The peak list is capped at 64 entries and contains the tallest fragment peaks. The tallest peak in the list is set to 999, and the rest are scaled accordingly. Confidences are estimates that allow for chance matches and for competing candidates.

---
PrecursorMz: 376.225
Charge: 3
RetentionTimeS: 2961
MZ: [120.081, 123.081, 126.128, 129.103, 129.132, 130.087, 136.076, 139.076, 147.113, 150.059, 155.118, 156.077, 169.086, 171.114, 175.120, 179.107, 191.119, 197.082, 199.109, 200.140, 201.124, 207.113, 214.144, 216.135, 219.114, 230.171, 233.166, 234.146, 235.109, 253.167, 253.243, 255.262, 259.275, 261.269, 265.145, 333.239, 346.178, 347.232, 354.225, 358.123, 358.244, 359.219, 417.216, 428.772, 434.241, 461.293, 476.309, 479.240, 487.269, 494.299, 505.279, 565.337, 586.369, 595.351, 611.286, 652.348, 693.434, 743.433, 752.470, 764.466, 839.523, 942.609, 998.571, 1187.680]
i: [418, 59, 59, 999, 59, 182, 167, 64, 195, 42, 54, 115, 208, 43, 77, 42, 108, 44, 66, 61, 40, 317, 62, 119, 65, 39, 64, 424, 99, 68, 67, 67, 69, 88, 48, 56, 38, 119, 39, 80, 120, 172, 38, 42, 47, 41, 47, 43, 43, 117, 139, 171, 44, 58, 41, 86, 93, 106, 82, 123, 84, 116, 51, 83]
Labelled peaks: 129.103 y1-18; 234.146 y2; 120.081 imm(F); 147.113 y1; 130.087 y1-17; 565.337 y5; 764.466 y7; 347.232 y3; 216.135 b2; 494.299 y4; 693.434 y6; 199.109 b2-17; 998.571 y9; 434.241 b4; 346.178 b3-17; 417.216 b4-17
Proposed sequence: KSFAKAFISK
ID confidence: 0.99
Modifications: none
Monoisotopic mass: 1125.6546 Da
Share of listed intensity explained: 46%
Protein: von Willebrand factor (VWF, P04275)
Taxon: Homo sapiens
Order not shown by the fragments: none

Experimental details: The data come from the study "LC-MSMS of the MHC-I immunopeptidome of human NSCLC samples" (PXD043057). The sample analysed here came from Homo sapiens. Recorded for this sample: material: lung tumor tissue; clinical group: non-small cell lung carcinoma; extract: MHC class I immunoprecipitation (W6/32), eluted peptides. Take into account that no protease digestion was applied to these peptides. Analysis was carried out on orbitrap.